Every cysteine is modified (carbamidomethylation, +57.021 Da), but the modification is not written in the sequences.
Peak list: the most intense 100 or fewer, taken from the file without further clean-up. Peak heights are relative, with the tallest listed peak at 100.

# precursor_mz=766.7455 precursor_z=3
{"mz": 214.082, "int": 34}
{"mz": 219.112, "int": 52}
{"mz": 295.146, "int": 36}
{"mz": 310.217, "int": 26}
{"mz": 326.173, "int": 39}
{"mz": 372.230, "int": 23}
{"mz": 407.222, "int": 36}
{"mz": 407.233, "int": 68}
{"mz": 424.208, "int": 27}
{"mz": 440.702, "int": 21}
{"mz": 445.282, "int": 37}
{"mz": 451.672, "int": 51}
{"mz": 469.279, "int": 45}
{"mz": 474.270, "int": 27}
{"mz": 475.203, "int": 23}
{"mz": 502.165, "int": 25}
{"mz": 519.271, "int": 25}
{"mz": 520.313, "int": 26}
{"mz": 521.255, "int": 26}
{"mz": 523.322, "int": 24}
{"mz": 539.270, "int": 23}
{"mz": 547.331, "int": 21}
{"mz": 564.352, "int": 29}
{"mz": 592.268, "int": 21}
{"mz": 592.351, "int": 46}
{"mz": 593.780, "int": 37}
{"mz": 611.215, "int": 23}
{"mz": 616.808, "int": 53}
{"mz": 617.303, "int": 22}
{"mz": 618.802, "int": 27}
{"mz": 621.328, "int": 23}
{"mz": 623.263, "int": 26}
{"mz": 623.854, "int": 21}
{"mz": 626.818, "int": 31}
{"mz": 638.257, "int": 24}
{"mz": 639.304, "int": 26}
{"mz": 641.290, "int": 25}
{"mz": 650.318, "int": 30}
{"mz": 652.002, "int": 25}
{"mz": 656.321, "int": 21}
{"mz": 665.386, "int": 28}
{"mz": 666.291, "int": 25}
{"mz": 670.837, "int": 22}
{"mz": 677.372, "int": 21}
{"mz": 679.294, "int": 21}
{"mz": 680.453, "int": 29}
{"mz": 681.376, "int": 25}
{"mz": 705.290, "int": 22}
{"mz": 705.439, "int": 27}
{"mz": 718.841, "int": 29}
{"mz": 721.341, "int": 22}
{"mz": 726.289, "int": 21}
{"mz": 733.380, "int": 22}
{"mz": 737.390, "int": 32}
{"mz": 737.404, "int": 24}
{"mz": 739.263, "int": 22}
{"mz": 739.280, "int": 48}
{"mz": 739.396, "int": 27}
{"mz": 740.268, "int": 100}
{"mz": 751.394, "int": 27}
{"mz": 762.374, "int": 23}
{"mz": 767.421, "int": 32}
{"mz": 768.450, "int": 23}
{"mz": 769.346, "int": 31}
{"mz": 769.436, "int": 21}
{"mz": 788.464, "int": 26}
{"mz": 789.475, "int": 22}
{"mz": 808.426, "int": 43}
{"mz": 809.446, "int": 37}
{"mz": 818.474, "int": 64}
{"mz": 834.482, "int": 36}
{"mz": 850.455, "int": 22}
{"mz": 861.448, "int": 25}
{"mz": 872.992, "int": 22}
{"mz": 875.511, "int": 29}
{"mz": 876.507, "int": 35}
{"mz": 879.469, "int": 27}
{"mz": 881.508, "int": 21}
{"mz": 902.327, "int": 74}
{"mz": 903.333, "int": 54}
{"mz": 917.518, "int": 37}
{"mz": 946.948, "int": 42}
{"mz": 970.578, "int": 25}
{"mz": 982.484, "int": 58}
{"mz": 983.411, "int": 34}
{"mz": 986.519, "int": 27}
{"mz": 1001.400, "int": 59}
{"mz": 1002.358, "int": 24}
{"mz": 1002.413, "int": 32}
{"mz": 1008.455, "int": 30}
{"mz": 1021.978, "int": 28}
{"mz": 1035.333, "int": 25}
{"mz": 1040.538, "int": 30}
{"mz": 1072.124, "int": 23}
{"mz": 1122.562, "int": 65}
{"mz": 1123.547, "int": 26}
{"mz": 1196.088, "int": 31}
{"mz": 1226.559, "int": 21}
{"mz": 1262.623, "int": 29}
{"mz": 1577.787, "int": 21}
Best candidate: IALFFIETLQSCGGQIIYPK, high, 90%
Modifications: only the fixed ones; Precursor error: +0.7 ppm; Bond coverage: 9 of 19; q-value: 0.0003; Protein: Uncharacterized protein (BJG266_LOCUS45844, A0A815WUC6); Position in protein: 125-144
Peak annotations: 407.23 y3, 520.31 y4, 818.47 y7, 875.51 y8, 1122.56 y10, 445.28 b4, 592.35 b5, 705.44 b6, 834.48 b7, 616.81 y11-H2O++, 917.52 b8-H2O, 564.35 a5

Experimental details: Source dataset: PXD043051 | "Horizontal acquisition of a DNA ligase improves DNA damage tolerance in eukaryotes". Sample species: Adineta vaga. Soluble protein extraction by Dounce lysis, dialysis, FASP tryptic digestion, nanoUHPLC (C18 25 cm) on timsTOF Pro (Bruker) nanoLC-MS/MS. Conditions of this sample: material: whole animal soluble protein extract. Digested with trypsin. The instrument in this experiment was timsTOF Pro.